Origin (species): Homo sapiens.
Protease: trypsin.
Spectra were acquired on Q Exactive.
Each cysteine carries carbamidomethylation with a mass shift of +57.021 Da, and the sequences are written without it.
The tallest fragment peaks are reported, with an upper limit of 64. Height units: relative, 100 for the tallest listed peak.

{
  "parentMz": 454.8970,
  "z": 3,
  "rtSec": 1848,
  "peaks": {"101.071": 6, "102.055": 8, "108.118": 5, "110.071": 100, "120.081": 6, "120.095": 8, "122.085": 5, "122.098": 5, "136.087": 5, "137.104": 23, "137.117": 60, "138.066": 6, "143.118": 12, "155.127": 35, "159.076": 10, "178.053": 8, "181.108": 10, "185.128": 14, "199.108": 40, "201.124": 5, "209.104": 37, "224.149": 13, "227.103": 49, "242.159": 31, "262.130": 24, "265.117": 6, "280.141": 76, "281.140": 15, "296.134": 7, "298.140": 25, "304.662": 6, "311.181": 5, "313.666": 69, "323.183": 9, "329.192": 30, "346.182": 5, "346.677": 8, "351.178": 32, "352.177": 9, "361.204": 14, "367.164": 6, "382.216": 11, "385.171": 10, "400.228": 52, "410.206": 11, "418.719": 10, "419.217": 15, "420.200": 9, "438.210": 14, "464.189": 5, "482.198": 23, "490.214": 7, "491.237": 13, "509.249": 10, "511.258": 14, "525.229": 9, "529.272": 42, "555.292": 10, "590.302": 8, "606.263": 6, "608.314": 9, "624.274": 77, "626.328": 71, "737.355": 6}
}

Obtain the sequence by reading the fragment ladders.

The precursor sits at m/z 454.8970 with charge 3+, so the neutral mass is 1361.669 Da.

The y ions, taken from the C-terminus, build up from water plus a proton (19.018):
y1 155.127: +136.109 = K(+8.01)
y2 242.159: +87.032 = S
y3 329.192: +87.033 = S
y4 400.228: +71.036 = A
y5 529.272: +129.044 = E
y6 626.328: +97.056 = P
Between the last y ion and the whole peptide (MH+): 736.35 = unidentified residues

b ladder from the N-terminus, baseline proton = 1.007:
b 280.141: +279.134 = unidentified residues
b 351.178: +71.037 = A
b 438.210: +87.032 = S
b 509.249: +71.039 = A
b 624.274: +115.025 = D
b 737.355: +113.081 = L/I

These singly charged ions give only part of the sequence: {279.134}ASADLPEASSK(+8.01). L stands for leucine or isoleucine, which have the same mass.

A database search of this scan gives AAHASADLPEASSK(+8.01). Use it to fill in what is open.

AAH accounts for the 279.134 gap (calc. 279.133).
Calculated mass 1361.667 Da; observed 1361.669 Da.

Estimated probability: 99%
Marked peaks: y1 155.127, y2 242.159, y3 329.192, y4 400.228, y5 529.272, y6 626.328, y6^2 313.666, b3 280.141, b4 351.178, b5 438.210, b6 509.249, b7 624.274, b8 737.355, y1-H2O 137.117, y2-H2O 224.149, y3-H2O 311.181, y4-H2O 382.216, y5-H2O 511.258, y6-H2O 608.314, y6-H2O^2 304.662, y7-H2O^2 361.204, y8-H2O^2 418.719, b3-H2O 262.130, b5-H2O 420.200, b6-H2O 491.237, b7-H2O 606.263, a4 323.183, internal-AS 159.076, internal-AH-CO 181.108, internal-PE-CO 199.108, internal-AH 209.104, internal-PE 227.103, internal-HAS 296.134, internal-PEA 298.140, internal-PEAS 385.171, imm(E) 102.055, imm(H) 110.071